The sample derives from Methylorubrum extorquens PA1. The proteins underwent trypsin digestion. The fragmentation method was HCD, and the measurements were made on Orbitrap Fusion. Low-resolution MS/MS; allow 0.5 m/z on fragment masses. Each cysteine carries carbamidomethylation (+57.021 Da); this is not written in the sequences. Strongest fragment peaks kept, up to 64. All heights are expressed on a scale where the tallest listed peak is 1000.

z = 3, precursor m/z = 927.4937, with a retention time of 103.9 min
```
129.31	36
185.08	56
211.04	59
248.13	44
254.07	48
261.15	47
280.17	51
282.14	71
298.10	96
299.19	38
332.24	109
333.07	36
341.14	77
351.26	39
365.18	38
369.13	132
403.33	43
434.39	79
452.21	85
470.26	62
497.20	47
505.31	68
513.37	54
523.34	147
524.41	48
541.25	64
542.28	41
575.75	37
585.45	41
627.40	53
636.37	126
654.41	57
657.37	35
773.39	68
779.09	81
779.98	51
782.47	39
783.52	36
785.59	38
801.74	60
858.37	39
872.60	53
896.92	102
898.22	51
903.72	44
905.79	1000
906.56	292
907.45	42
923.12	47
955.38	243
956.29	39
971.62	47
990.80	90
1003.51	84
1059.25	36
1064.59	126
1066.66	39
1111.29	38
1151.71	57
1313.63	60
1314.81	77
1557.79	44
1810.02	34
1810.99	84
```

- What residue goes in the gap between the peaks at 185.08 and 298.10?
  Here the gap is 113.02, a match for leucine or isoleucine (L/I) with its residue mass of 113.08.

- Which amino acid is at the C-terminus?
  Lysine [K].

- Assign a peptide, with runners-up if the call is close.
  {"SPLATALFAVPGVSGVYFGHDFISVTK": "99%"}

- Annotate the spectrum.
  b2 = 185.08; y2 = 248.13; b3-H2O = 280.17; b3 = 298.10; b4-H2O = 351.26; b4 = 369.13; y4 = 434.39; b5-H2O = 452.21; b5 = 470.26; b6-H2O = 523.34; b6-H2O M+1 = 524.41; b6 = 541.25; y10^2+ = 575.75; b7-H2O = 636.37; b7 = 654.41; y11^2+ = 657.37; a8 = 773.39; y14^2+ = 779.09; b9 = 872.60; y17-NH3^2+ or y17-H2O^2+ = 896.92; y17^2+ = 905.79; y18^2+ = 955.38; b10 = 971.62; y19^2+ = 990.80; y9 = 1003.51; y11 = 1313.63; y17 = 1810.02

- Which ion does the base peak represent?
  The peak at m/z 905.79 is assigned to y17^2+, which represents the last 17 residues (PGVSGVYFGHDFISVTK), charge 2+.

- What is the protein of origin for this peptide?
  NifU family protein (BK022_10480, A0A1S1P615), residues 39 to 65; number of other genes with the same peptide: 1.